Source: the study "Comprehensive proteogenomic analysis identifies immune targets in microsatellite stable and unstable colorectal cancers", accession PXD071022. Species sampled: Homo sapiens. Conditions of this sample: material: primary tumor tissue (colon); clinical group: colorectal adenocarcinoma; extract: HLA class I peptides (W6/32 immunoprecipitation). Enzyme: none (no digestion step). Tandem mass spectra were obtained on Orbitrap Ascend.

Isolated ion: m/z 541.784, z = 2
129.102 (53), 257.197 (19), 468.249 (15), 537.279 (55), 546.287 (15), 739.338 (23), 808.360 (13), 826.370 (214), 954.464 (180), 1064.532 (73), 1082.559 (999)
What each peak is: 257.20 = b2, 537.28 = y4, 546.29 = b5, 739.34 = y6, 808.36 = y7-H2O, 826.37 = y7, 954.46 = y8, 1082.56 = p
Possible peptides:
1. KKSSDSRQF (99%)
PTMs: none
Chemical formula: C45H75N15O16
Theoretical neutral mass: 1081.5516 Da
Matched intensity: 91%
Backbone bonds with an ion: 4 of 8
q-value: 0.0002